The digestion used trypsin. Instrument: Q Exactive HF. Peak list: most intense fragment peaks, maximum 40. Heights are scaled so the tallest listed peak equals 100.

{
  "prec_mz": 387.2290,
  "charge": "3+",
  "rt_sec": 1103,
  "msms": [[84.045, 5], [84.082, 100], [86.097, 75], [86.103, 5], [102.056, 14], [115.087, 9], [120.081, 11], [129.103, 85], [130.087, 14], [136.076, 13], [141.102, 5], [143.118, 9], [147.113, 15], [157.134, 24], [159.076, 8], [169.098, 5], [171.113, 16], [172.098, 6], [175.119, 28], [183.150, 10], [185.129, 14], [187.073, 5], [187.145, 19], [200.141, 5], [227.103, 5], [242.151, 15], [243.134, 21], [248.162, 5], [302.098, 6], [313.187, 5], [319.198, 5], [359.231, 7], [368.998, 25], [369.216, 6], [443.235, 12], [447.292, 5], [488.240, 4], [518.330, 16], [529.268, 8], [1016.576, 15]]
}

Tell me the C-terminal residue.
K, that is, lysine.

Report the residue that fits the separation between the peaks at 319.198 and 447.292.
The step is 128.094; lysine (K) has residue mass 128.095 and matches it.

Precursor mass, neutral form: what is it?
1158.665 Da; that is (m/z − 1.00728) times 3.

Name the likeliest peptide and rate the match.
KVGEDIAKATK - 0.99

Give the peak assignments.
Imm-E-H2O: 84.05
Imm-K-NH3: 84.08
Imm-L/I: 86.10
Imm-E: 102.06
y1-H2O: 129.10
y1-NH3: 130.09
y1: 147.11
y2: 248.16
int(GED): 302.10
y3: 319.20
y4: 447.29
y5: 518.33
b5: 529.27

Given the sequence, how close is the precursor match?
Against the calculated m/z of 387.2276, the error is +3.7 ppm.